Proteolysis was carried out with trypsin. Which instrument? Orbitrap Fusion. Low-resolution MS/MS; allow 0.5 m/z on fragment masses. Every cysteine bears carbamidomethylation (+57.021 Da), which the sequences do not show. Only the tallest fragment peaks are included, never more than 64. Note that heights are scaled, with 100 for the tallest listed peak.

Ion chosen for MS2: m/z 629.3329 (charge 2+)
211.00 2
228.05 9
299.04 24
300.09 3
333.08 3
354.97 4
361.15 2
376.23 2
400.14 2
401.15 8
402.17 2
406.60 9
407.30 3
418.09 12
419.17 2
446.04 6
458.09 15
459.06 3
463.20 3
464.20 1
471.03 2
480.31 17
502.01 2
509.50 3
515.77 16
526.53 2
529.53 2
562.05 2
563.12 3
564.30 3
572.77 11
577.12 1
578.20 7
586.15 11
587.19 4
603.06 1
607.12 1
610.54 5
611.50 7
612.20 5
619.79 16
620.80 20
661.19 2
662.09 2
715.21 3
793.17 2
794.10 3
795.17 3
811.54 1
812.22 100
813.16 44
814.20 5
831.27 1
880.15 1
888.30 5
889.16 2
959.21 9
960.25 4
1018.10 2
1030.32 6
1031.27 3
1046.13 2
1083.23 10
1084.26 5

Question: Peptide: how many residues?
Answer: Residues: 11.

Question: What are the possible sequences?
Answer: LNAFPEKPADR (very strong, 99%)

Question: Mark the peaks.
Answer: y4 458.09; y5 +K 586.15; y6 +E 715.21; y7 +P 812.22; y7++ 406.60; y8 +F 959.21; y8++ 480.31; y9 +A 1030.32; y9++ 515.77; y10++ +N 572.77; b2 +LN 228.05; b3 +A 299.04; b4 +F 446.04; b10 1083.23; a4 418.09; y4 M+1 459.06; y5 M+1 587.19; y7 M+1 813.16; y8 M+1 960.25; y9 M+1 1031.27; b10 M+1 1084.26

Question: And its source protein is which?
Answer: Monocopper oxidase-like protein SKU5 (KP509_02G106600, A0A8T2VHH8), residues 410 to 420.